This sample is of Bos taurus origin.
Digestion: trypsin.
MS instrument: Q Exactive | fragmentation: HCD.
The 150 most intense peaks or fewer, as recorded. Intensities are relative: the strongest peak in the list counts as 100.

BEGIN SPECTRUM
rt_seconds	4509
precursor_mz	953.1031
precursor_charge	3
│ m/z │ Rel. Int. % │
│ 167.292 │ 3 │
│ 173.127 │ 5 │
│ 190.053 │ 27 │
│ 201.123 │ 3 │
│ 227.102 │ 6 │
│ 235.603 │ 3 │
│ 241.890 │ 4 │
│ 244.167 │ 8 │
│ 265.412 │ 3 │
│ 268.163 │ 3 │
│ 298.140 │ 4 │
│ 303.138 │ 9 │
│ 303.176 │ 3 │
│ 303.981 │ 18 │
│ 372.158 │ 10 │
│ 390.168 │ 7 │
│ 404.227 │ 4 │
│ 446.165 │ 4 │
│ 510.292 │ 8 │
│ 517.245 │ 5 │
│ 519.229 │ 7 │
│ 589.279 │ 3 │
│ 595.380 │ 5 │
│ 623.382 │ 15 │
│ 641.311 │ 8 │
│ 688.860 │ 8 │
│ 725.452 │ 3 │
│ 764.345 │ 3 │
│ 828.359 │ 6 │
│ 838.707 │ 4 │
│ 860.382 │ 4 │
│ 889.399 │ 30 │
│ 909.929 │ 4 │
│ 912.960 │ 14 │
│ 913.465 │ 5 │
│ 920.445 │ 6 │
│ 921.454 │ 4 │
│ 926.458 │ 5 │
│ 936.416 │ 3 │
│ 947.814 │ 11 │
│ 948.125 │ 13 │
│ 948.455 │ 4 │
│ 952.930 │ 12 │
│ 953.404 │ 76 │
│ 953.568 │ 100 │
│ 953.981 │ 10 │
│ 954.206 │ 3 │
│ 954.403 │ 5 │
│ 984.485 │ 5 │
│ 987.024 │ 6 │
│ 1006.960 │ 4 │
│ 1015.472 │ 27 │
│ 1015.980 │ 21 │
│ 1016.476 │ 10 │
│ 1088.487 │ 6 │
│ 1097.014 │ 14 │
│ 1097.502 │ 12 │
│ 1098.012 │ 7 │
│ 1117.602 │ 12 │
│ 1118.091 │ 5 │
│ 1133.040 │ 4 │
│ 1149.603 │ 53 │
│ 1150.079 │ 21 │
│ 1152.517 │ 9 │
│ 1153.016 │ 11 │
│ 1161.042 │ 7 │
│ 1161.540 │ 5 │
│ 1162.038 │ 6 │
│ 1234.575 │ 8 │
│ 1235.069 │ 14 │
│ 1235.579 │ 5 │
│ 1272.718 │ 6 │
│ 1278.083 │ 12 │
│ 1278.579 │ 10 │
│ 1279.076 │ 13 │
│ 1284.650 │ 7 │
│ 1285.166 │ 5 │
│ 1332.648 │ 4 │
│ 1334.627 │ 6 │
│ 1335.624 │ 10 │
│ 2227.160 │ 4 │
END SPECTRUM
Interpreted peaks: [(190.05, "b1"), (1015.47, "y17++"), (1015.98, "y17++ 13C"), (1097.01, "y18++"), (1235.07, "y20++ 13C"), (1279.08, "y21++ 13C2"), (1278.08, "y21++"), (1153.02, "y19-NH3++ 13C"), (1016.48, "y17++ 13C2"), (1278.58, "y21++ 13C"), (372.16, "b3-H2O"), (303.14, "b2"), (1152.52, "y19-NH3++"), (641.31, "y5"), (1234.58, "y20++"), (1161.04, "y19++"), (390.17, "b3"), (519.23, "b4-H2O"), (1162.04, "y19++ 13C2"), (1334.63, "y22++"), (828.36, "b6"), (1088.49, "y18-NH3++"), (1235.58, "y20++ 13C2"), (1161.54, "y19++ 13C"), (1006.96, "y17-NH3++")]
Top hit: (ac)-M(ox)LSFQYPDVYRDETAVQDYHGHK (0.90)
Theoretical neutral mass: 2856.2813 Da | Precursor mass error: +2.1 ppm | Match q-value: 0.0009 | Source protein: Prolyl endopeptidase (PREP, Q9XTA2)